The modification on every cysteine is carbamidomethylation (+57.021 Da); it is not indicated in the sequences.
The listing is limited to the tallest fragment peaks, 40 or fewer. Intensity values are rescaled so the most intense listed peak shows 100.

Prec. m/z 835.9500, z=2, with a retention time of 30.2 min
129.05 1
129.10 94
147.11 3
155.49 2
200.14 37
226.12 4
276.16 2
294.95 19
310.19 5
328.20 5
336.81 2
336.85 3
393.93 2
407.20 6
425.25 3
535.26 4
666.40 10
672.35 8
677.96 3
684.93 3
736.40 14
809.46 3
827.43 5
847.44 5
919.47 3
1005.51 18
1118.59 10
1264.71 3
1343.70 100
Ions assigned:
y1-H2O: 129.10
y1: 147.11
int. AK: 200.14
int. PQ: 226.12
y2: 276.16
b4-H2O: 310.19
b4: 328.20
y3: 407.20
b5: 425.25
y4: 535.26
b7: 666.40
y12++: 672.35
y13++: 736.40
y7: 847.44
y9: 1005.51
y10: 1118.59
b13: 1264.71
y12: 1343.70
What it could be:
* GAAKPQLSAAQLQMEK - very strong, 99%
Modified residues: none | Elemental formula: C71H123N21O23S | Mass error: +2.0 ppm | Intensity explained: 88% | Cleavages seen: 10 of 15 | Observed mass: 1669.885 Da | Order taken from the database: G1-A3, S8-A9, A10-L12

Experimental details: The sample was obtained from Homo sapiens. The proteins had been digested by trypsin. Fragmentation used: HCD.